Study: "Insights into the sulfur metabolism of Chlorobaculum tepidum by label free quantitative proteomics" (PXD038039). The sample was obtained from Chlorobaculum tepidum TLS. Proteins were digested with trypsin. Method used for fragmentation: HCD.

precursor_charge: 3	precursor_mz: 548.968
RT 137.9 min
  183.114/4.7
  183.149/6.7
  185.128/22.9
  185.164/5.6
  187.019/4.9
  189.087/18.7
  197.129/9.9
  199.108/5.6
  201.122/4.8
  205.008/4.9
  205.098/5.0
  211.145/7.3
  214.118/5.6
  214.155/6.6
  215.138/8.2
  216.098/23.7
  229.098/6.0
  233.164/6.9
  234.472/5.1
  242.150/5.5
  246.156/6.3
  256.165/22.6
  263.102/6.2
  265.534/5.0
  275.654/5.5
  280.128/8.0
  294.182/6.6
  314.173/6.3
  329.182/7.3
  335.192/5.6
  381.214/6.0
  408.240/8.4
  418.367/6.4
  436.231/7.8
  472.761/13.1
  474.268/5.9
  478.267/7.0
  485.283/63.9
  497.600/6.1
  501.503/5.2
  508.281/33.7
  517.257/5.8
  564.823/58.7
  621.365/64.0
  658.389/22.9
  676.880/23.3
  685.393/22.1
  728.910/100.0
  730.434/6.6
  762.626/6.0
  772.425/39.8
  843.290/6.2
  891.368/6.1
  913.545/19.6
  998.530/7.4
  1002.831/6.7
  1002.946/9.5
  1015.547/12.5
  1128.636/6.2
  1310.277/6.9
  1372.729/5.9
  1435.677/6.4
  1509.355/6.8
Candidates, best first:
- TSSQIIAELEELRR | 0.99
Modified residues: none
Chemical formula: C69H121N21O25
Calculated mass: 1643.8842 Da
Backbone bonds with an ion: 8 of 13
Protein match: BchE/P-methylase family protein (CT1903, Q8KB86)
Location: 196-209
Residues the ladder does not order: L9-R14
What each peak is:
408.240	y6++
472.761	y7++ +E
1015.547	y8 +A
508.281	y8++
1128.636	y9 +I
564.823	y9++
621.365	y10++ +I
685.393	y11++ +Q
728.910	y12++ +S
772.425	y13++ +S
189.087	b2 +TS
517.257	b5 +SQI
998.530	y8-NH3
676.880	y11-NH3++
214.155	int QI-CO
216.098	int SQ
242.150	int QI
314.173	int IAE
329.182	int SQI
Looks chimeric with: LAALAALELGR, 2+, precursor 549.34. Ions: b2 185.128, b3 256.165, y4 474.268, y6 658.389, y9 913.545